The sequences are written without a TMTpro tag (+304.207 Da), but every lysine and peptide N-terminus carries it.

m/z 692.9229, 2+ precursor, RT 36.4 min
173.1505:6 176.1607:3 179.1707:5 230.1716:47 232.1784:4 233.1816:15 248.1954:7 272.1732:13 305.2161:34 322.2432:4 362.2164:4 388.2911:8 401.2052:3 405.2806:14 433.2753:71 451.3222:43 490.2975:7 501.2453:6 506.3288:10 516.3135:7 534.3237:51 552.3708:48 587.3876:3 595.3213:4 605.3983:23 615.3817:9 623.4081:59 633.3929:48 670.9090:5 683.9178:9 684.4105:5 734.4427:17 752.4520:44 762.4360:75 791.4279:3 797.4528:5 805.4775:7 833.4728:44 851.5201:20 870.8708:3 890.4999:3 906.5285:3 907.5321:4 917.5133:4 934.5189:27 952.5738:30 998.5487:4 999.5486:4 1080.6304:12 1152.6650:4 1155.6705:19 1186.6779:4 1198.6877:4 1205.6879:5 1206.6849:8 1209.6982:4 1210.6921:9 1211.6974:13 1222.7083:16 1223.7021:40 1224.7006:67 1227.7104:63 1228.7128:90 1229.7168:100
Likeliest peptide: QTVEATK
Probability correct: 99%
Molecular formula: C48[13C]14H107N11[15N]4O19 | Precursor error: +6.8 ppm | Matched intensity: 53% | Protein: Nesprin-1 (Syne1, Q6ZWR6) | Taxon: Mus musculus | Residues whose order the peaks leave open: none
Assignments: 762.44 = b4, 433.28 = b1, 623.41 = y3, 534.32 = b2, 633.39 = b3, 552.37 = y2, 833.47 = b5, 752.45 = y4, 451.32 = y1, 305.22 = whole tag, 952.57 = y6, 934.52 = b6, 605.40 = a3, 851.52 = y5, 734.44 = y4-H2O, 405.28 = a1, 506.33 = a2, 683.92 = precursor-H2O++, 615.38 = b3-H2O, 516.31 = b2-H2O, 805.48 = a5, 684.41 = precursor-NH3++, 906.53 = a6, 401.21 = internal-TVEA

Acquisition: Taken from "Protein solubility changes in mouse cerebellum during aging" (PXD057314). The sample comes from Mus musculus. Recorded for this sample: run type: fraction series; material: cerebellum; fraction: 64. Enzyme: trypsin. Spectra were recorded on Orbitrap Exploris 480 using HCD fragmentation.